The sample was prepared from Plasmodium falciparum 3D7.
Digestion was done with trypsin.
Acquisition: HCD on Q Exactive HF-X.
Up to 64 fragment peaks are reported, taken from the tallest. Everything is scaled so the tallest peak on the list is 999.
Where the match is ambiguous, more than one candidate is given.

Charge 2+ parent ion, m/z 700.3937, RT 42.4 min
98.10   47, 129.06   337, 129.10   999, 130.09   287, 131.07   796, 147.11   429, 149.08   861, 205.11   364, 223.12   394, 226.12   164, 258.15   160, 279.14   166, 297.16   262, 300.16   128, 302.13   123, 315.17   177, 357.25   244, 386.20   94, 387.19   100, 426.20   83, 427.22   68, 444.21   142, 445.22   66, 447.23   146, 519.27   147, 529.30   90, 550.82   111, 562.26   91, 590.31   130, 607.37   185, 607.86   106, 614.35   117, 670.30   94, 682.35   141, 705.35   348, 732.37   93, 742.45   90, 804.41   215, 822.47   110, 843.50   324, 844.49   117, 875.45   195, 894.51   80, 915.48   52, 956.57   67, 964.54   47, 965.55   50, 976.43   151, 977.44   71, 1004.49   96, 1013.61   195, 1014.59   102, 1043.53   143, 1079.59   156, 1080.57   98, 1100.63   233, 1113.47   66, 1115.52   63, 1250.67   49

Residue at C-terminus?
Lysine (K).

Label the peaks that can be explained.
147.11 (y1) | 357.25 (y3) | 614.35 (y5) | 742.45 (y6) | 843.50 (y7) | 956.57 (y8) | 1013.61 (y9) | 1100.63 (y10) | 550.82 (y10²⁺) | 607.37 (y11²⁺) | 300.16 (b3) | 387.19 (b4) | 444.21 (b5) | 915.48 (b9) | 1043.53 (b10) | 129.10 (y1-H2O) | 130.09 (y1-NH3) | 426.20 (b5-H2O) | 258.15 (int LSG) | 386.20 (int KEQ)

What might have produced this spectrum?
#1 ADLSGITKEQPLK (99%)